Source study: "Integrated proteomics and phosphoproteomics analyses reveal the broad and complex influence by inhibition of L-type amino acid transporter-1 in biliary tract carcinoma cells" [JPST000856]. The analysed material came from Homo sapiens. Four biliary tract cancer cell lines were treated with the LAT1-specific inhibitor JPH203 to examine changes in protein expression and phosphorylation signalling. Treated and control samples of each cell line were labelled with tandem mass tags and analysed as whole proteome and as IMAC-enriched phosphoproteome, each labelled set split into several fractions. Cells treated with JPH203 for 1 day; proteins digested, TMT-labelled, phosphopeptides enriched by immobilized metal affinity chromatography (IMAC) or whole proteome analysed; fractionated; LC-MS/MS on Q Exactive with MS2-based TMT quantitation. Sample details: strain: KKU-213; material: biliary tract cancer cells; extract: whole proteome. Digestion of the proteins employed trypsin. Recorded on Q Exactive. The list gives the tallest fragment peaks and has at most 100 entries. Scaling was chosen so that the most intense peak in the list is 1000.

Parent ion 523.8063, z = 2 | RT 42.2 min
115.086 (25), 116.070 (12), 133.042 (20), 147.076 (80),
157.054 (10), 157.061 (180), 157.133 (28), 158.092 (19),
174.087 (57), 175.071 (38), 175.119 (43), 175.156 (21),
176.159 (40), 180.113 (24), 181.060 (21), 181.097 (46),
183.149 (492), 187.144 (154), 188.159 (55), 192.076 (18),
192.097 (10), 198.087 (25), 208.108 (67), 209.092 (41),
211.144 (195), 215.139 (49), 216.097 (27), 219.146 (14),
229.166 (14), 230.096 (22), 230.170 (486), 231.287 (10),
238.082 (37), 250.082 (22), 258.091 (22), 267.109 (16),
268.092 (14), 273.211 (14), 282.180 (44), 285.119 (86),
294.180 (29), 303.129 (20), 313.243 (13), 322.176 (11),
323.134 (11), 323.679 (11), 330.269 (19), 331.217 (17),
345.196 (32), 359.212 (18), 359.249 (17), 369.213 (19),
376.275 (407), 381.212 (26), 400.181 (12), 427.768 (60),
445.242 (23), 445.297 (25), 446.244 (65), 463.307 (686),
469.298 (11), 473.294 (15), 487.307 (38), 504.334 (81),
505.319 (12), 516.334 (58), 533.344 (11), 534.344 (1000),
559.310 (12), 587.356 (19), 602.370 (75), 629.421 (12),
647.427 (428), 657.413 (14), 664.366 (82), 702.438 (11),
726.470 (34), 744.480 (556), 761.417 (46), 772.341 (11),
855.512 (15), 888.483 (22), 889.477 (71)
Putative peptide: SSQPLASK[TMT6plex]
Conf.: near certain, 99%
Close rivals: nothing close
Modified residues: a TMT 6/10/11-plex tag on K8; Chemical formula: C42[13C]4H80N11[15N]O15; Calculated monoisotopic mass: 1045.5971 Da; Precursor mass error: +0.9 ppm; Explained intensity: 74%; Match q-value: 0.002; Measured neutral mass: 1045.598 Da; Order taken from the database: none
Explained peaks: y(1) 376.275, y(2) 463.307, y(3) 534.344, y(4) 647.427, y(5) 744.480, b(2) 175.071, b(3) 303.129, b(4) 400.181, y(1)-NH3 359.249, y(2)-H2O 445.297, y(3)-H2O 516.334, y(4)-H2O 629.421, y(5)-H2O 726.470, y(6)-NH3 855.512, y(6)-H2O^2+ 427.768, b(2)-H2O 157.061, b(3)-H2O 285.119, a(2) 147.076, internal PL-CO 183.149, internal SQ-H2O 198.087, internal PL 211.144, internal SQ 216.097, internal PLA 282.180, internal PLAS 369.213, whole tag 230.170